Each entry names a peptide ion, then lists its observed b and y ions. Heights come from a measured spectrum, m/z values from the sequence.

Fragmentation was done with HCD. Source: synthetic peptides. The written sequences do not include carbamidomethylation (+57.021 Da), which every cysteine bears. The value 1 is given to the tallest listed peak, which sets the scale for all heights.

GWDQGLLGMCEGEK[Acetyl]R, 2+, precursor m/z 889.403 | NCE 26
175.119 <0.040> [y1]
244.108 <0.130> [b2]
345.224 <0.060> [y2]
359.135 <0.080> [b3]
487.194 <0.030> [b4]
531.289 <0.100> [y4]
544.215 <0.040> [b5]
657.299 <0.080> [b6]
660.331 <0.080> [y5]
710.340 <0.050> [y12²⁺]
767.853 <0.040> [y13²⁺]
770.383 <0.090> [b7]
820.362 <0.230> [y6]
827.405 <0.010> [b8]
951.402 <0.130> [y7]
958.445 <0.030> [b9]
1008.424 <1.000> [y8]
1121.508 <0.620> [y9]
1234.592 <0.100> [y10]
1291.613 <0.280> [y11]
1419.672 <0.040> [y12]
1534.699 <0.050> [y13]

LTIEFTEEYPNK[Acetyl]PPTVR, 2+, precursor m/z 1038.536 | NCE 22
175.119 <0.060> [y1]
215.139 <0.020> [b2]
274.187 <0.020> [y2]
457.266 <0.070> [b4]
472.288 <0.050> [y4]
569.341 <0.920> [y5]
604.334 <0.050> [b5]
705.382 <0.040> [b6]
739.446 <0.040> [y6]
810.407 <0.020> [y13²⁺]
834.424 <0.040> [b7]
853.489 <0.030> [y7]
874.928 <0.020> [y14²⁺]
931.470 <0.020> [y15²⁺]
950.542 <1.000> [y8]
963.467 <0.120> [b8]
1113.605 <0.320> [y9]
1126.530 <0.200> [b9]
1223.583 <0.010> [b10]
1242.648 <0.140> [y10]
1371.690 <0.100> [y11]
1472.738 <0.110> [y12]
1507.731 <0.230> [b12]
1619.806 <0.050> [y13]
1748.849 <0.010> [y14]

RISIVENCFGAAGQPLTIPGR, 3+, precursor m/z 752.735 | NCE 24
175.119 <0.020> [y1]
329.193 <0.570> [y3]
357.224 <0.010> [b3]
377.235 <0.350> [y7²⁺]
406.735 <0.020> [b7²⁺]
442.277 <0.120> [y4]
470.309 <0.050> [b4]
486.750 <0.070> [b8²⁺]
543.325 <0.130> [y5]
560.284 <0.050> [b9²⁺]
569.377 <0.100> [b5]
588.795 <0.180> [b10²⁺]
624.314 <0.190> [b11²⁺]
642.857 <0.020> [y13²⁺]
656.409 <0.040> [y6]
659.832 <0.130> [b12²⁺]
688.343 <0.050> [b13²⁺]
698.420 <0.070> [b6]
752.372 <0.160> [b14²⁺]
753.462 <1.000> [y7]
800.899 <0.020> [b15²⁺]
812.462 <0.050> [b7]
857.441 <0.010> [b16²⁺]
881.520 <0.070> [y8]
907.965 <0.020> [b17²⁺]
938.542 <0.270> [y9]
964.507 <0.010> [b18²⁺]
972.493 <0.080> [b8]
1009.579 <0.100> [y10]
1080.616 <0.020> [y11]
1119.562 <0.060> [b9]
1137.637 <0.090> [y12]
1176.583 <0.060> [b10]
1247.620 <0.090> [b11]
1318.657 <0.050> [b12]
1375.679 <0.040> [b13]
1503.737 <0.140> [b14]

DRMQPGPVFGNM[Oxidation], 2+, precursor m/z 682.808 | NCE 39
166.053 <1.000> [y1]
272.135 <0.228> [b2]
280.096 <0.367> [y2]
337.118 <0.165> [y3]
343.158 <0.165> [b6²⁺]
391.684 <0.089> [b7²⁺]
403.176 <0.279> [b3]
441.219 <0.025> [b8²⁺]
484.186 <0.177> [y4]
531.234 <0.912> [b4]
628.287 <0.051> [b5]
680.307 <0.051> [y6]
685.309 <0.544> [b6]
782.361 <0.076> [b7]
834.381 <0.076> [y8]
881.430 <0.456> [b8]
1028.498 <0.114> [b9]
1085.520 <0.127> [b10]
1199.563 <0.076> [b11]

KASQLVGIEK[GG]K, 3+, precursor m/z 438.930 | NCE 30
147.113 <0.050> [y1]
200.139 <0.020> [b2]
208.119 <0.020> [b4²⁺]
264.661 <0.040> [b5²⁺]
287.171 <0.020> [b3]
314.195 <0.020> [b6²⁺]
316.192 <0.110> [y4²⁺]
389.251 <0.210> [y2]
394.237 <0.020> [y6²⁺]
415.230 <0.450> [b4]
518.293 <0.280> [y3]
528.314 <1.000> [b5]
627.382 <0.080> [b6]
631.377 <0.590> [y4]
684.404 <0.140> [b7]
688.399 <0.810> [y5]
787.467 <0.120> [y6]
797.488 <0.020> [b8]
926.531 <0.030> [b9]

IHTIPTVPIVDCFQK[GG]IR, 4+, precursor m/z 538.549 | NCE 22
175.119 <0.030> [y1]
251.150 <0.010> [b2]
288.203 <0.030> [y2]
332.195 <0.020> [b6²⁺]
352.198 <0.020> [b3]
381.729 <0.020> [b7²⁺]
430.255 <0.010> [b8²⁺]
463.915 <0.870> [y10³⁺]
465.282 <0.080> [b4]
483.253 <0.020> [y6²⁺]
496.938 <0.020> [y11³⁺]
530.341 <0.040> [y3]
540.766 <0.010> [y7²⁺]
590.301 <0.100> [y8²⁺]
634.349 <0.010> [y15³⁺]
646.843 <0.050> [y9²⁺]
658.399 <0.050> [y4]
663.382 <0.210> [b6]
695.369 <1.000> [y10²⁺]
744.903 <0.020> [y11²⁺]
762.451 <0.210> [b7]
805.468 <0.010> [y5]
965.499 <0.010> [y6]
1080.526 <0.030> [y7]
1179.594 <0.020> [y8]

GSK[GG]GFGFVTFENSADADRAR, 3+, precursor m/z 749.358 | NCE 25
201.632 <0.020> [y3²⁺]
294.664 <0.030> [y5²⁺]
387.199 <0.180> [b3]
402.257 <0.010> [y3]
444.220 <0.030> [b4]
488.234 <0.020> [y9²⁺]
588.321 <0.010> [y5]
591.289 <0.060> [b5]
626.289 <0.020> [y11²⁺]
648.310 <0.020> [b6]
676.813 <0.080> [y12²⁺]
726.347 <0.080> [y13²⁺]
795.378 <0.020> [b7]
799.882 <0.060> [y14²⁺]
828.392 <0.370> [y15²⁺]
894.447 <0.020> [b8]
901.926 <0.250> [y16²⁺]
930.437 <1.000> [y17²⁺]
1051.506 <0.020> [y18²⁺]